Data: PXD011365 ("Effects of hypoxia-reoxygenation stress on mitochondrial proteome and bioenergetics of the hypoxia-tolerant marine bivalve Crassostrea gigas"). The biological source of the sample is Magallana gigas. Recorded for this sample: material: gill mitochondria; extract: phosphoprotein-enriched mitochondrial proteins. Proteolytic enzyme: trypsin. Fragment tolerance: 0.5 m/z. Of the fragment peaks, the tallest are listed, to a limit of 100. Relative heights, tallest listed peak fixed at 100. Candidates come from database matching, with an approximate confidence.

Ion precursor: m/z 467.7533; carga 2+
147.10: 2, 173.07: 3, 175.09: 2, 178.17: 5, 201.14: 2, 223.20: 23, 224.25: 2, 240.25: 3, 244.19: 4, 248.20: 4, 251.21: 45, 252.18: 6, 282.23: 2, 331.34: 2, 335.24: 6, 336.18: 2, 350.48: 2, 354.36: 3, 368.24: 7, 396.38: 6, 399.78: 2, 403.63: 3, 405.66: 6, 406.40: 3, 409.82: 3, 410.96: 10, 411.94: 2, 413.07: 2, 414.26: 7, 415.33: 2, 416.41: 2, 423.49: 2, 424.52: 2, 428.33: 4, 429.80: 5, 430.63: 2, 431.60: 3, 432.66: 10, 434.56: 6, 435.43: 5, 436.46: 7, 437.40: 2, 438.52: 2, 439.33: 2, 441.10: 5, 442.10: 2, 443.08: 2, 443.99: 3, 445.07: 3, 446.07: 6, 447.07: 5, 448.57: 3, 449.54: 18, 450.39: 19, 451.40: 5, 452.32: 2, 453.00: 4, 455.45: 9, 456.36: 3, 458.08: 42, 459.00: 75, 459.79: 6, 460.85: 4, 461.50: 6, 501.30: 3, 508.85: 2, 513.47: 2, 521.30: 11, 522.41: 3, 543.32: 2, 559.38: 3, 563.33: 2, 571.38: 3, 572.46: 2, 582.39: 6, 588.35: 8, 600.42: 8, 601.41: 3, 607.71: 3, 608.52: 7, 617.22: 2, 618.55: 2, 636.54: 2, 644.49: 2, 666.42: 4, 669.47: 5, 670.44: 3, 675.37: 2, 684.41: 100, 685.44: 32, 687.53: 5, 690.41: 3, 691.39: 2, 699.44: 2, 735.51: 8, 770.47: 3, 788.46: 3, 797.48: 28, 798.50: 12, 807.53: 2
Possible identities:
1. HLYSVSTK, probability 99%
Error: +0.1 ppm
Share of listed intensity explained: 51%
Bond coverage: 7 of 7
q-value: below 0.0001
Observed mass: 933.492 Da
Residues whose order the peaks leave open: none
Peak identities: [(147.10, "y1"), (248.20, "y2"), (335.24, "y3"), (521.30, "y5"), (684.41, "y6"), (797.48, "y7"), (251.21, "b2"), (414.26, "b3"), (501.30, "b4"), (600.42, "b5"), (788.46, "b7"), (666.42, "y6-H2O"), (582.39, "b5-H2O"), (770.47, "b7-H2O"), (223.20, "a2"), (459.00, "p-H2O^2+"), (415.33, "b3 iso1"), (522.41, "y5 iso1"), (601.41, "b5 iso1"), (685.44, "y6 iso1"), (798.50, "y7 iso1")]